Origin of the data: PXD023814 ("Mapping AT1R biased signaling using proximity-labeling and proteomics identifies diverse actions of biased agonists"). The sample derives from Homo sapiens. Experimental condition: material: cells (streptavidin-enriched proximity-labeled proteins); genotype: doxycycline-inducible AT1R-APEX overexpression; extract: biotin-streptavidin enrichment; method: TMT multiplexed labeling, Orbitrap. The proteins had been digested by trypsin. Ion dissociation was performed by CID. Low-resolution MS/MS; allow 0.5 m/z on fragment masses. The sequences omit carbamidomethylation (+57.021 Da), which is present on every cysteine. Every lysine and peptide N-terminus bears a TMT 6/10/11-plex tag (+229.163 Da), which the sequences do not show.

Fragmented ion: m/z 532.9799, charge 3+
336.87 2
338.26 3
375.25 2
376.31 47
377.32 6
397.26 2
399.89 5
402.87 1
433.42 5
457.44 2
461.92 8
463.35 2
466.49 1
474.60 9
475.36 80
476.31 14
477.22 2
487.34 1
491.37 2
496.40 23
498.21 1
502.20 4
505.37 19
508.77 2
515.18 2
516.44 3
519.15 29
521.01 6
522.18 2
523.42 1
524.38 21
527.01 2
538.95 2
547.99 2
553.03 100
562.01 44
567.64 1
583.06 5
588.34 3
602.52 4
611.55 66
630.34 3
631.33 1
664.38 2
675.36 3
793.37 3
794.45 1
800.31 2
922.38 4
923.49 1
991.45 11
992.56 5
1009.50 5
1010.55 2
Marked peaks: 376.31 -> y1, 475.36 -> y2, 588.34 -> y3, 675.36 -> y4, 338.26 -> y4^2, 630.34 -> b4, 793.37 -> b5, 922.38 -> b6, 461.92 -> b6^2, 1009.50 -> b7, 505.37 -> b7^2, 562.01 -> b8^2, 611.55 -> b9^2, 991.45 -> b7-H2O, 496.40 -> b7-H2O^2, 553.03 -> b8-H2O^2, 377.32 -> y1 M+1, 476.31 -> y2 M+1, 631.33 -> b4 M+1, 794.45 -> b5 M+1, 923.49 -> b6 M+1, 992.56 -> b7-H2O M+1, 1010.55 -> b7 M+1
ID: ISEAYESLVK [99%]
Modifications: only the fixed ones; Molecular formula: C67[13C]8H123N13[15N]2O22; Explained intensity: 78%; Backbone bonds with an ion: 6 of 9; Species: Homo sapiens; Neutral mass: 1595.918 Da